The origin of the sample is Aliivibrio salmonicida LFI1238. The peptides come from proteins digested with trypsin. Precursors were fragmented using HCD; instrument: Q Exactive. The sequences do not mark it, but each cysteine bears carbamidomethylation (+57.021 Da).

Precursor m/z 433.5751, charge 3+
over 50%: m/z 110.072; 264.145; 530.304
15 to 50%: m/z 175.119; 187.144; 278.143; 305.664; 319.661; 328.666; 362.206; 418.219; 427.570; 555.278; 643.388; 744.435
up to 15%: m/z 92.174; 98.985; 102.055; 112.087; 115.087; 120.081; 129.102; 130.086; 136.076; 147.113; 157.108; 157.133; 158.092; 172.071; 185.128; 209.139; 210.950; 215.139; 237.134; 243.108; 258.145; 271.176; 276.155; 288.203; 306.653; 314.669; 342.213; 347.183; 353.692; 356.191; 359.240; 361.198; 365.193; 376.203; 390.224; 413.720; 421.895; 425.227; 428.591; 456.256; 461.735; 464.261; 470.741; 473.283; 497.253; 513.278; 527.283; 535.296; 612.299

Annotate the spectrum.
110.072: imm. H, 530.304: y5, 418.219: b4, 278.143: b5(2+), 427.570: prec-18(3+), 175.119: y1, 643.388: y6, 319.661: b6-18(2+), 328.666: b6(2+), 187.144: int(TL-28), 555.278: b5, 744.435: y7, 390.224: a4, 243.108: int(GNA), 158.092: y1-17, 461.735: b9-18(2+), 527.283: a5, 359.240: y3, 473.283: y4, 271.176: y2-17, 376.203: b7-18(2+), 497.253: b10-18(2+), 112.087: imm. R-17, 157.133: int(AL-28), 172.071: int(GN), 120.081: imm. F, 157.108: y1-18, 215.139: int(TL), 356.191: int(LGNA), 342.213: y3-17, 456.256: y4-17, 288.203: y2, 513.278: y5-17, 470.741: b9(2+), 185.128: int(AL), 413.720: b8(2+), 361.198: b3

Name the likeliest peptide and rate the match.
RGFGHTLGNALR
Match confidence: almost certain, 99%
Close rivals: none found